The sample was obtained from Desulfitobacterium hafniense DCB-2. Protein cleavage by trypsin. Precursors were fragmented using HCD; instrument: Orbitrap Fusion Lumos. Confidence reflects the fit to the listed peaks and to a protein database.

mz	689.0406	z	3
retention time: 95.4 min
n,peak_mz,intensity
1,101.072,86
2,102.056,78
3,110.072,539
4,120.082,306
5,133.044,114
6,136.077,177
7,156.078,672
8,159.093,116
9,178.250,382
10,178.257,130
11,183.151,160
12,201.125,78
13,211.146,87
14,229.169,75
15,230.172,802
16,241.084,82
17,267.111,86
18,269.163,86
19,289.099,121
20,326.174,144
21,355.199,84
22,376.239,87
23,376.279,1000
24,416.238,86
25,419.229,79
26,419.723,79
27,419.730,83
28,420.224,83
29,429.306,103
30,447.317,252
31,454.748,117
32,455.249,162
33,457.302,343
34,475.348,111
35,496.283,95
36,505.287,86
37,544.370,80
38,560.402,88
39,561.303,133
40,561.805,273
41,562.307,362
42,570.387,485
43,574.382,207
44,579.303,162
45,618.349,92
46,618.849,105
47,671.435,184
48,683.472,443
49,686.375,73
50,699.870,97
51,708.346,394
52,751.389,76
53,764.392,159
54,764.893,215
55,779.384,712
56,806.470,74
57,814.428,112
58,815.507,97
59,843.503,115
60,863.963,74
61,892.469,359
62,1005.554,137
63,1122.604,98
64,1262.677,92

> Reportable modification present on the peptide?
Yes, modified as follows: a TMT 6/10/11-plex tag on the N-terminus.

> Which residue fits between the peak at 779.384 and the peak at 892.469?
The gap equals 113.085 and corresponds to leucine or isoleucine (L/I), which has a residue mass of 113.084.

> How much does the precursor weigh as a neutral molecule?
2064.100 Da, i.e. (m/z − 1.00728) × 3.

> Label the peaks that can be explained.
101.072	Imm-Q
102.056	Imm-E
110.072	Imm-H
136.077	Imm-Y
156.078	y1
230.172	intact tag
269.163	y2
416.238	b2
579.303	b3
699.870	b11^2
708.346	b4
751.389	a5
764.392	b12^2
764.893	b12^2 isotope
779.384	b5
892.469	b6
1005.554	b7

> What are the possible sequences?
(+229.16)-DAYEAILAQGHEVVAIH
How sure: 99%
Close rivals: none close

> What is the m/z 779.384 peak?
m/z 779.384 is due to b5, that is, the first 5 residues (DAYEA), charge 1+.

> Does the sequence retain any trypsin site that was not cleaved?
None.

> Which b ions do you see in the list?
b2, b3, b4, b5, b6, b7, b11 and b12.

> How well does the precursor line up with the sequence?
The error is +7.6 ppm relative to the theoretical m/z of 689.0354.